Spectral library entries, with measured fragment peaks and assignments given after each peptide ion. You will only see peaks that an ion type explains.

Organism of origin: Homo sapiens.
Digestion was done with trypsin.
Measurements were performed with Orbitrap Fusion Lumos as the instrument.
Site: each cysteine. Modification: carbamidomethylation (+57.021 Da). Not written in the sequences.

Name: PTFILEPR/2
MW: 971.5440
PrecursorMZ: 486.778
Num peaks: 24
112.087 1 immonium R-NH3
120.081 13 immonium F
158.093 2 y(1)-NH3
171.113 46 a(2)
175.119 10 y(1)
181.097 24 b(2)-H2O
199.107 31 b(2)
221.128 7 int(TF-CO)
233.165 9 int(FI-CO)
249.122 5 int(TF)
255.145 19 y(2)-NH3
261.160 5 int(FI)
272.172 72 y(2)
328.166 23 b(3)-H2O
346.176 15 b(3)
362.207 2 int(TFI)
401.216 9 y(3)
431.265 6 a(4)
459.262 4 b(4)
514.298 42 y(4)
627.382 44 y(5)
774.451 100 y(6)
857.490 5 y(7)-H2O
875.497 75 y(7)
Conf.: 99%

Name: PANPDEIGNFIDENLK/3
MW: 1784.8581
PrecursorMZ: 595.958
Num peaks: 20
147.112 10 y(1)
169.097 14 b(2)
213.086 17 int(PD)
283.140 36 b(3)
342.130 15 int(PDE)
359.118 13 int(DEN)
374.240 12 y(3)
495.218 20 b(5)
503.283 19 y(4)
607.237 12 b(6)-NH3
618.309 100 y(5)
624.262 69 b(6)
731.393 71 y(6)
737.343 11 b(7)
794.366 11 b(8)
878.459 28 y(7)
891.388 11 b(9)-NH3
908.408 19 b(9)
1032.499 19 y(9)-NH3
1049.524 31 y(9)
Conf.: 99%